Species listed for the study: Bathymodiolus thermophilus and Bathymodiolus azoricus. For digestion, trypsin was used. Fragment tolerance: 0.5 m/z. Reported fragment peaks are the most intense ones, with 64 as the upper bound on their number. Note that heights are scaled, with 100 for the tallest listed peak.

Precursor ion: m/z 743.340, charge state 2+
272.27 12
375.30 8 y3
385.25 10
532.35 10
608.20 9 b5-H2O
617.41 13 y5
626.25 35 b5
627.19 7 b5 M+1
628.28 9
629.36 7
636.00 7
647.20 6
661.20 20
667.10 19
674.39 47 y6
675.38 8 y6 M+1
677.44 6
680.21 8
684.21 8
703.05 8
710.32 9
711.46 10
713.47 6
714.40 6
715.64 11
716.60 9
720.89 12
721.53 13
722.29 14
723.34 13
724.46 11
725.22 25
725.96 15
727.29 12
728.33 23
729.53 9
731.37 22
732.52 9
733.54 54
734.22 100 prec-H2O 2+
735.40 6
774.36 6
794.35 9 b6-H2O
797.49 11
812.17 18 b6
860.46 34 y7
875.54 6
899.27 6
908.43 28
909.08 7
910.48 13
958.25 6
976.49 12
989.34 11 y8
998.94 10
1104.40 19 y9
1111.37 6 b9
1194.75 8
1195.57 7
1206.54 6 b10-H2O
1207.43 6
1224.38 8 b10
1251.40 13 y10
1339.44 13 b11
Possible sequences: {"SFFDEWGNQLDK": 0.99}
Share of listed intensity explained: 40%
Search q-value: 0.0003